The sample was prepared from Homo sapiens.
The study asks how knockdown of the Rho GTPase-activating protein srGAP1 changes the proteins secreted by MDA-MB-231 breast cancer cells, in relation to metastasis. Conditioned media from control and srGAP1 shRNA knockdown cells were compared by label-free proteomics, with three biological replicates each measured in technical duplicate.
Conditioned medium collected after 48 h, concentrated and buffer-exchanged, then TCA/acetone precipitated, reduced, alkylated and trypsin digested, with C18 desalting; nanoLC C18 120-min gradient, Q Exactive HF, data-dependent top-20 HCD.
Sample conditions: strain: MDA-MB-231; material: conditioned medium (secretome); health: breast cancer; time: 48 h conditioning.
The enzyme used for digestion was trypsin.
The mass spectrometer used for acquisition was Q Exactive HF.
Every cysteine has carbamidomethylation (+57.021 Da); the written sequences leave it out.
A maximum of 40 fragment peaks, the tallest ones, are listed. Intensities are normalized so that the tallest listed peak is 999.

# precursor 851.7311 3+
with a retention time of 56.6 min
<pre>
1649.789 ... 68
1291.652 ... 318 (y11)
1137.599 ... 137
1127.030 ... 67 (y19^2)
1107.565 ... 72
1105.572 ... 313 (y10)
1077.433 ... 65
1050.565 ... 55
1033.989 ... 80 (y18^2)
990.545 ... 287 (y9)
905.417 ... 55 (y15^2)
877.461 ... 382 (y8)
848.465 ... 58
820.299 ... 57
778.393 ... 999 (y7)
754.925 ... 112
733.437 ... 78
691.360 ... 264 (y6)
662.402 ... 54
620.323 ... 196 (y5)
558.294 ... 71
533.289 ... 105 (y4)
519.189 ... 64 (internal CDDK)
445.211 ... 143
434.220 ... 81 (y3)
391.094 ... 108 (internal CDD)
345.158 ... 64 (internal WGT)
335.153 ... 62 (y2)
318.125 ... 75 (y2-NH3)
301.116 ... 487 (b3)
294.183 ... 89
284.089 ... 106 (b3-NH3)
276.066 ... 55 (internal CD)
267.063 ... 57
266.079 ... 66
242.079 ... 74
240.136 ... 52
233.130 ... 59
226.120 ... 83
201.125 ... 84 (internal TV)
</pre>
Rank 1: NGEWGTVCDDKWDLVSASVVCR 99%
Mods: only the fixed ones | Molecular formula: C108H165N31O37S2 | Error: +11.4 ppm | Share of listed intensity explained: 75% | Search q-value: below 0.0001 | Protein: Lysyl oxidase homolog 2 (LOXL2, Q9Y4K0)